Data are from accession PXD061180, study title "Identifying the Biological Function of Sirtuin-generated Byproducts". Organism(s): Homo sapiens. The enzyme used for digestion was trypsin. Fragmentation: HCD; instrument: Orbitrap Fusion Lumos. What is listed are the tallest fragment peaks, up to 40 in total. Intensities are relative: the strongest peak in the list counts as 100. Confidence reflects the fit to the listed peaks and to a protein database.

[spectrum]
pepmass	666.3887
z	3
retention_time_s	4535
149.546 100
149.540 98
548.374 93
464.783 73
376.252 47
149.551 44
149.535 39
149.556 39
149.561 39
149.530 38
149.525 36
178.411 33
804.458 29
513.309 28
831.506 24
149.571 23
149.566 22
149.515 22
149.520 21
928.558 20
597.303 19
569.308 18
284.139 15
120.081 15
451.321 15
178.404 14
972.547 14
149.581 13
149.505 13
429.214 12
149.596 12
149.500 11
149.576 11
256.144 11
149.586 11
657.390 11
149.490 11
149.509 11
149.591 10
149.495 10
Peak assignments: 451.321 y1, 548.374 y2, 831.506 y4, 928.558 y5, 464.783 y5^2, 513.309 y6^2, 376.252 b1, 657.390 b4, 804.458 b5, 972.547 b7, 429.214 internal PPSF, 597.303 internal PPSFPA, 120.081 immonium F
Sequence: (+304.21)-APPSFPAPPPWPK(+304.21)
Chance of being right: 99%
Mods: a TMTpro tag on the N-terminus and a TMTpro tag on K13
Molecular formula: C86[13C]14H147N17[15N]4O21
Error: +0.6 ppm
Backbone bonds with an ion: 8 of 12
From protein: Fibrosin-1-like protein (FBRSL1, Q9HCM7)
Residues: 739-751
Organism: Homo sapiens
Residues whose order the peaks leave open: P2-S4, P6-A7, P10-W11